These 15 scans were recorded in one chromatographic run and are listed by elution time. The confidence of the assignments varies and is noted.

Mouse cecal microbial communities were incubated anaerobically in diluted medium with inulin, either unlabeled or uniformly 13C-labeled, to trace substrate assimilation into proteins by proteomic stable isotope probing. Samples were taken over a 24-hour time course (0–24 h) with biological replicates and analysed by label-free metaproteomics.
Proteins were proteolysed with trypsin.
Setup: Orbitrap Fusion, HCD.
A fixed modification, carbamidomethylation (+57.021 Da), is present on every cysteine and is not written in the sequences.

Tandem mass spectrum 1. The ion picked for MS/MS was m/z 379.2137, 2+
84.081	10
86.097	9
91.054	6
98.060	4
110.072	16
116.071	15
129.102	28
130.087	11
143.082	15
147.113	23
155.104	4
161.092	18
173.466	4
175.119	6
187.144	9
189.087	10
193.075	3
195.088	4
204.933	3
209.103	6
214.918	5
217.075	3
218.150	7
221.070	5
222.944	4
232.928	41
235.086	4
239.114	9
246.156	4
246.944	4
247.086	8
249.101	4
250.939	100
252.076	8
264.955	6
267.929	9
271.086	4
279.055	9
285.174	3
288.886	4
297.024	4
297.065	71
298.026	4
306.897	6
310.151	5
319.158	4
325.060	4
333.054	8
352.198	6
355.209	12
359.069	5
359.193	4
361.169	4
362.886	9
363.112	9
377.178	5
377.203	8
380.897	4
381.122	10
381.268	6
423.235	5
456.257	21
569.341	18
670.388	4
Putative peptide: STLTHAK [high, 99%]
Assignments:
84.081 Imm-K-NH3
86.097 Imm-L/I
110.072 Imm-H
129.102 y1-H2O
130.087 y1-NH3
147.113 y1
161.092 a2
189.087 b2
218.150 y2
285.174 y5^2+
310.151 int(THA)
352.198 int(LTH)
355.209 y3
423.235 int(LTHA)
456.257 y4
569.341 y5
670.388 y6

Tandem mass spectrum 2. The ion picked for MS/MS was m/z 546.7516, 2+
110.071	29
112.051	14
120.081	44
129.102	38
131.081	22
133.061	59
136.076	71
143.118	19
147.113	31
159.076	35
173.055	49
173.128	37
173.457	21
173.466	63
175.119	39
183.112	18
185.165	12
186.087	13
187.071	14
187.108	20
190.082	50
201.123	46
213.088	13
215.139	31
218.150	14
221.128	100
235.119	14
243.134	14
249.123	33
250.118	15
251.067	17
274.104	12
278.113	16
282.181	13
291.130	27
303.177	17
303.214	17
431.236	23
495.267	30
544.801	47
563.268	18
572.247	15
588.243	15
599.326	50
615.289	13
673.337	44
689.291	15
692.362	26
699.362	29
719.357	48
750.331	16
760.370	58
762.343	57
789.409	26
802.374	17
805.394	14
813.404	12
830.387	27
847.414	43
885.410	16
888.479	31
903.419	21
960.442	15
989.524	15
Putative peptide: TGEYHTLTGN [high, 99%]
Assignments:
110.071 Imm-H
131.081 a2
133.061 y1
136.076 Imm-Y
159.076 b2
173.055 y2-NH3
190.082 y2
274.104 y3-NH3
291.130 y3
588.243 b5
689.291 b6
802.374 b7
885.410 b8-H2O
903.419 b8
960.442 b9

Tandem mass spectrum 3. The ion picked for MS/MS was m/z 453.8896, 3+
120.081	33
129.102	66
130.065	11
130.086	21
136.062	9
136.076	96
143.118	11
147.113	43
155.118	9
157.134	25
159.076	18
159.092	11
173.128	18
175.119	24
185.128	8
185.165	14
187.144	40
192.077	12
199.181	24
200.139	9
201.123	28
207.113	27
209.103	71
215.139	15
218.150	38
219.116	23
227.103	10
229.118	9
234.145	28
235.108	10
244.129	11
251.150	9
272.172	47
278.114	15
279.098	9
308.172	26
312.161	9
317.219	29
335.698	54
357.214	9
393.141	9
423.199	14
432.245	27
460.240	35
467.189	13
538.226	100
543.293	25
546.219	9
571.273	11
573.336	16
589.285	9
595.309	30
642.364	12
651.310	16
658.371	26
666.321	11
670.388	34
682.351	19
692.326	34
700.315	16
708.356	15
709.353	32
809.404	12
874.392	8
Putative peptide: AHAE(me)DINYDVAK [medium, 75%]; else AHAED(me)INYDVAK [very low, 10%]
Same sequence; the site is what is uncertain.
Assignments (top candidate):
129.102 y1-H2O
130.086 y1-NH3
136.076 Imm-Y
147.113 y1
200.139 y2-H2O
201.123 y2-NH3
209.103 b2
218.150 y2
317.219 y3
393.141 int(NYD)
423.199 b4
432.245 y4
467.189 int(HAE(me)D)
538.226 b5
595.309 y5
651.310 b6
692.326 y6-NH3
709.353 y6

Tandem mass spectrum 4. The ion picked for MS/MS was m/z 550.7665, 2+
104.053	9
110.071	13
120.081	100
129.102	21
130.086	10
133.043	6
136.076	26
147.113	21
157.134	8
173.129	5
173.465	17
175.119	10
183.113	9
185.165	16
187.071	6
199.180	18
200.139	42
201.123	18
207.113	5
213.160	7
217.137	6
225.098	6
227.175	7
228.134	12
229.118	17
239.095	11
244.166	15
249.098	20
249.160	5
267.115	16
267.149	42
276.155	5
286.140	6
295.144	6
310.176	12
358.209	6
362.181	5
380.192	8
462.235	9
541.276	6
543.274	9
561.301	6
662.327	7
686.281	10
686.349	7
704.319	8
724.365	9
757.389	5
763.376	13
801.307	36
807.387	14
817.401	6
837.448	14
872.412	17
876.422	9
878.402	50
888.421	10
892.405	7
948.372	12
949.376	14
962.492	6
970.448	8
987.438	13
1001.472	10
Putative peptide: LDDAYNYVK [fairly high, 90%]
Assignments:
129.102 y1-H2O
130.086 y1-NH3
136.076 Imm-Y
147.113 y1
201.123 a2
229.118 b2
686.349 y5
757.389 y6
872.412 y7
987.438 y8

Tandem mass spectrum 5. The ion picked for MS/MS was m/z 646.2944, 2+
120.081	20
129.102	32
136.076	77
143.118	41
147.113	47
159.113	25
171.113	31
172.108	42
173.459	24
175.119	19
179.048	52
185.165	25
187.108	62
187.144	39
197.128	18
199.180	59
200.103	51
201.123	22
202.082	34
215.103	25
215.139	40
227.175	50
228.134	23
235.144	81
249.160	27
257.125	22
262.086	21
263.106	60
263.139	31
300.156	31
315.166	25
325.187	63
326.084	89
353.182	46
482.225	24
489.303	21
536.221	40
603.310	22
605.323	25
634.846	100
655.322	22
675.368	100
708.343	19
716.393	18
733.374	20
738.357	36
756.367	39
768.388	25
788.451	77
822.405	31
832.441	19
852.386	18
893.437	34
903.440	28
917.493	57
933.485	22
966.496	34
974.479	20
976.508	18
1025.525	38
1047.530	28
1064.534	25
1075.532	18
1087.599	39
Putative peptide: AFEHGITPIM(ox)C [low, 55%]; else AFEHGLTPIM(ox)C [very low, 15%]; else anything else [very low, 30%]
The sequence fits with Ile and with Leu.
Assignments (top candidate):
120.081 Imm-F
179.048 y1
262.086 y2-CH4SO
326.084 y2
536.221 y4
655.322 b6
738.357 b7-H2O
756.367 b7
966.496 b9

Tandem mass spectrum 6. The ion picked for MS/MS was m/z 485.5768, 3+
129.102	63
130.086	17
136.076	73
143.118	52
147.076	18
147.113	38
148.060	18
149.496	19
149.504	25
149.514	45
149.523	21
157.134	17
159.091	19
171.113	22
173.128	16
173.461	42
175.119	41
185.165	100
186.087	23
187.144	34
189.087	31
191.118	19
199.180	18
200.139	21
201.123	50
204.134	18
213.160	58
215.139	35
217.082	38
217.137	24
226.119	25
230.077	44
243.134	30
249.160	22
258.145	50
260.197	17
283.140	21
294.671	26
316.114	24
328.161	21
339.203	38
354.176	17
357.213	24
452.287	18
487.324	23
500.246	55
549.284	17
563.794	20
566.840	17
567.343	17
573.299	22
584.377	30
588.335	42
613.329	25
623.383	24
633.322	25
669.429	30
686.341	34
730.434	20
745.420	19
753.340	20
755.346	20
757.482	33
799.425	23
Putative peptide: DNVNNVIHCITR [fairly high, 90%]
Assignments:
175.119 y1
230.077 b2
549.284 y4
563.794 y9^2+
613.329 y10^2+
686.341 y5
799.425 y6

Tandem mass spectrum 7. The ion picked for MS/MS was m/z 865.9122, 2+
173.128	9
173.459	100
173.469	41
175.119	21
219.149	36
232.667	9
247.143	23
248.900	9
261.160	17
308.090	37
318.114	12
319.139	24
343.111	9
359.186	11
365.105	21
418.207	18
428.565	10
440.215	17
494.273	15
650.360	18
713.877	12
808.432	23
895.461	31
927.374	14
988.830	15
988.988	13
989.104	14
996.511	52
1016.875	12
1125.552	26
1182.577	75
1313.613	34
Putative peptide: VFGNMGETSGTGVAFTR [high, 99%]
Assignments:
175.119 y1
219.149 a2
247.143 b2
318.114 int(MGE)
319.139 int(FGN)
418.207 b4
494.273 y4
650.360 y6
808.432 y8
895.461 y9
996.511 y10
1125.552 y11
1182.577 y12
1313.613 y13

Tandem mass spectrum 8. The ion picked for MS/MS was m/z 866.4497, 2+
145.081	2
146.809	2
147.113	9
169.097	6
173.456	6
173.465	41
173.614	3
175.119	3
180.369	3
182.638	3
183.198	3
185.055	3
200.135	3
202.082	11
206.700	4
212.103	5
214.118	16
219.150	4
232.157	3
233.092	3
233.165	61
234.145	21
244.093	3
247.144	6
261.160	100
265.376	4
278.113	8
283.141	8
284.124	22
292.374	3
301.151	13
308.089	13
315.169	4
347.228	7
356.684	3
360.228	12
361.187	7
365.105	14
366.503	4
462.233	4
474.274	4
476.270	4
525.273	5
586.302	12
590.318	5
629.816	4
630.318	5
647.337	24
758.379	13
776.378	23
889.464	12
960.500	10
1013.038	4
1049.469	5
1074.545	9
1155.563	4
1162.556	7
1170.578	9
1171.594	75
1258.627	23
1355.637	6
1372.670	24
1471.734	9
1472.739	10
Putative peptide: LFVNSPNALEGNE(me)VSK [low, 55%]; else anything else [low, 45%]
Assignments:
147.113 y1
202.082 int(NS)
212.103 int(PN)
214.118 int(VN)
219.150 int(FV-CO)
233.165 a2
234.145 y2
247.144 int(FV)
261.160 b2
283.141 int(PNA)
301.151 int(VNS)
360.228 b3
361.187 int(FVN)
474.274 b4
476.270 y4
586.302 y11^2+
590.318 y5
629.816 y12^2+
630.318 y12^2+ isotope
647.337 y6
776.378 y7
889.464 y8
960.500 y9
1074.545 y10
1171.594 y11
1258.627 y12
1355.637 y13-NH3
1372.670 y13
1471.734 y14
1472.739 y14 isotope

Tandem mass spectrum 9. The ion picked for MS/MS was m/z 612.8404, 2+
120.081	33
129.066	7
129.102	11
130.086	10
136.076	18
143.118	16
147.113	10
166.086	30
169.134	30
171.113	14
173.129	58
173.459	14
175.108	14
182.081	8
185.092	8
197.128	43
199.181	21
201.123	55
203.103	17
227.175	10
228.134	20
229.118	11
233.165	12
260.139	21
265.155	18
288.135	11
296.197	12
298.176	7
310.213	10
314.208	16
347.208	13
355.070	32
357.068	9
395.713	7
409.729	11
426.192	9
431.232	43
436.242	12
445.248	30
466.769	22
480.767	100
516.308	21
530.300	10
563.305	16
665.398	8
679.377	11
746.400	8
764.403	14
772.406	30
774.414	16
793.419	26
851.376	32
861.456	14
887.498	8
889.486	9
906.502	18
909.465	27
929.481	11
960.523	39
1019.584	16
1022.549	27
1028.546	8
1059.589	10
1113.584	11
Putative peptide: VPVLNGHTAAVF [high, 99%]
Assignments:
120.081 Imm-F
166.086 y1
169.134 a2
197.128 b2
265.155 y2
296.197 b3
310.213 int(PVL)
409.729 b8^2+
436.242 b9-H2O^2+
445.248 b9^2+
480.767 b10^2+
530.300 b11^2+
563.305 y11^2+
889.486 b9
929.481 y9
960.523 b10
1028.546 y10
1059.589 b11

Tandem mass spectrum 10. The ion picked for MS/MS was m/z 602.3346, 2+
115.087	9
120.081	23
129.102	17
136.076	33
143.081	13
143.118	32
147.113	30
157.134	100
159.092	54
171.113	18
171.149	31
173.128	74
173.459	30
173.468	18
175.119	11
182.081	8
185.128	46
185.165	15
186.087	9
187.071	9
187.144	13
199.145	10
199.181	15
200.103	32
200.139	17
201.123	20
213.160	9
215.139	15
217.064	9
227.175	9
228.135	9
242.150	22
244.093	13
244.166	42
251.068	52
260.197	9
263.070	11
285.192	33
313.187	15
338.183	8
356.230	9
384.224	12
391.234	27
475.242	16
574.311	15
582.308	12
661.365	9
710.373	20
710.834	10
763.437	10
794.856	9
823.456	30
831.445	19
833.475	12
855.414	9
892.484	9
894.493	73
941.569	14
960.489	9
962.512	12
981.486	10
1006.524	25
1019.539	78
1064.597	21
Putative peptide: ALGEETLVFPK [low, 50%]; else AIGEETLVFPK [low, 50%]
The sequence fits with Ile and with Leu.
Assignments (top candidate):
120.081 Imm-F
129.102 y1-H2O
147.113 y1
157.134 a2
185.128 b2
242.150 b3
244.166 y2
391.234 y3
833.475 y7
962.512 y8
1019.539 y9

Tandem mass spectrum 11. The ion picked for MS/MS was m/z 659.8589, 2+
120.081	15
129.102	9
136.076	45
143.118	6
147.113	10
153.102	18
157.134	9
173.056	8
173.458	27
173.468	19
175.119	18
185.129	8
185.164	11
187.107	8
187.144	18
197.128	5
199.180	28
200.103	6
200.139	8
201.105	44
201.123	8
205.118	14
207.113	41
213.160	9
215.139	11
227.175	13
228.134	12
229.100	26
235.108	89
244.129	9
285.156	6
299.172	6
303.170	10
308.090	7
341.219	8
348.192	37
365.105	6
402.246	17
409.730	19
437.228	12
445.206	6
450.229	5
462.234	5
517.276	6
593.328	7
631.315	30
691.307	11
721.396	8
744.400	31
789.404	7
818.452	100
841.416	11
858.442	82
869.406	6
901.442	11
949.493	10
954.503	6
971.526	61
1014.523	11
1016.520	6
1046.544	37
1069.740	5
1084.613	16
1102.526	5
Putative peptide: YAIINLNDLNR [high, 99%]
Assignments:
136.076 Imm-Y
157.134 int(AI-CO)
175.119 y1
185.129 int(AI)
199.180 int(II-CO)
200.139 int(IN-CO)
207.113 a2
227.175 int(II)
228.134 int(IN)
235.108 b2
341.219 int(IIN)
348.192 b3
402.246 y3
517.276 y4
631.315 y5
744.400 y6
841.416 y7-NH3
858.442 y7
954.503 y8-NH3
971.526 y8
1084.613 y9

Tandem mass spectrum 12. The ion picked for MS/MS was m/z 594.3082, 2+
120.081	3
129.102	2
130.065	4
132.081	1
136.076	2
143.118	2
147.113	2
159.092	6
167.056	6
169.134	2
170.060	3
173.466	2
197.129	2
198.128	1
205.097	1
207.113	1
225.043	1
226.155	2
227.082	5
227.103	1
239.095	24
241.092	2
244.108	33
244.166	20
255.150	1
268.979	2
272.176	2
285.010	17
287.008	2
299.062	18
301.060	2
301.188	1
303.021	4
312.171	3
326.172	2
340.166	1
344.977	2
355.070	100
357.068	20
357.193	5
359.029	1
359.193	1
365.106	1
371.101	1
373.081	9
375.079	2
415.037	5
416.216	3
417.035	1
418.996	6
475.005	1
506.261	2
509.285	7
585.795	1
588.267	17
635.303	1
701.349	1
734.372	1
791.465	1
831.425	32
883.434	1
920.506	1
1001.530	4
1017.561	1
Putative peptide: none found

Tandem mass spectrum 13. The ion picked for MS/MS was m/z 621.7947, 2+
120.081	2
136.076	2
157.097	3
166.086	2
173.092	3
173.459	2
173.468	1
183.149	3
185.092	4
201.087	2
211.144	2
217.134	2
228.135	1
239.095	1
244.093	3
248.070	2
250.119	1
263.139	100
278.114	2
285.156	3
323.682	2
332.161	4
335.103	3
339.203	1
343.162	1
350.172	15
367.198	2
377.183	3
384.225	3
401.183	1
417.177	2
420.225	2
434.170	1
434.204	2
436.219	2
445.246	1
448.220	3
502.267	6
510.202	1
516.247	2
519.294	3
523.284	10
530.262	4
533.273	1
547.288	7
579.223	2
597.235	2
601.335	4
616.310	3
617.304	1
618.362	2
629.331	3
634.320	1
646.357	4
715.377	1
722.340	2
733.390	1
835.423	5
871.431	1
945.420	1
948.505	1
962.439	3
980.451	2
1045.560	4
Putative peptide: VGLNYVSCSPF [high, 99%]
Assignments:
120.081 Imm-F
136.076 Imm-Y
157.097 b2
166.086 y1
185.092 int(SP)
228.135 int(LN)
248.070 int(SC)
250.119 int(NY-CO)
263.139 y2
278.114 int(NY)
285.156 int(GLN)
332.161 y3-H2O
335.103 int(SCS)
350.172 y3
367.198 b4-NH3
377.183 int(NYV)
384.225 b4
434.170 int(VSCS)
448.220 int(GLNY)
510.202 y4
519.294 a5
530.262 b5-NH3
547.288 b5
579.223 y5-H2O
597.235 y5
618.362 a6
629.331 b6-NH3
646.357 b6
715.377 b7-H2O
733.390 b7
962.439 b9-H2O
980.451 b9

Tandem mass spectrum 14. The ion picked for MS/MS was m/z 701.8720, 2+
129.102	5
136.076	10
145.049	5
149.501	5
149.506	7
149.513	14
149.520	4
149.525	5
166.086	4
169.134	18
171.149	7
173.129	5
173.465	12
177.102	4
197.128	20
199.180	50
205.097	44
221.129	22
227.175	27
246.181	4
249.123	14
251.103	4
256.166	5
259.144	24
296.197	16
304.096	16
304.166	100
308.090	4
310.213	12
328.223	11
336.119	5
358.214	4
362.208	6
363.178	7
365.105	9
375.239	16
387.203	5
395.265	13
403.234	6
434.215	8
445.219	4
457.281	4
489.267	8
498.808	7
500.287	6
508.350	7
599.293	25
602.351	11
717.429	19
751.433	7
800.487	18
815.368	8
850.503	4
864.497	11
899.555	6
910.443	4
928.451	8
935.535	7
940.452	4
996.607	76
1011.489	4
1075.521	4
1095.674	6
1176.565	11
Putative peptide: LITFLDTPGHAAF [high, 99%]
Assignments:
166.086 y1
199.180 a2
227.175 b2
310.213 b3-H2O
328.223 b3
362.208 int(ITF)
363.178 int(PGHA)
434.215 int(PGHAA)
445.219 y4
457.281 b4-H2O
599.293 y6
815.368 y8
910.443 y9-H2O
928.451 y9
1075.521 y10
1176.565 y11

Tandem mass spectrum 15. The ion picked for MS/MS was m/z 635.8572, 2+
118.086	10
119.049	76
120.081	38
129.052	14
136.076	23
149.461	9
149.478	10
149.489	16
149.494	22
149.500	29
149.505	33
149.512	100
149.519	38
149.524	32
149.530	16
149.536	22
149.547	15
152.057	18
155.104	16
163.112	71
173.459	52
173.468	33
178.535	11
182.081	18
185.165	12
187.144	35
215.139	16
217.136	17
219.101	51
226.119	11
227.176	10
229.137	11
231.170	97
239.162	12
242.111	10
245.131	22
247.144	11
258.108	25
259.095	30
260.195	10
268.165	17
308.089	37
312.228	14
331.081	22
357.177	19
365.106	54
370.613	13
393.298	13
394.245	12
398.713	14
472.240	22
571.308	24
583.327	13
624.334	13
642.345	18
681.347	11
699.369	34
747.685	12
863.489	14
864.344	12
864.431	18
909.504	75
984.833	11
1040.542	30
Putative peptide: TIQEVAGPLMLV [high, 99%]
Assignments:
118.086 y1
187.144 a2
215.139 b2
226.119 int(AGP)
231.170 y2
268.165 int(GPL)
357.177 int(QEV)
472.240 b4
571.308 b5
624.334 b6-H2O
642.345 b6
699.369 b7
909.504 b9
1040.542 b10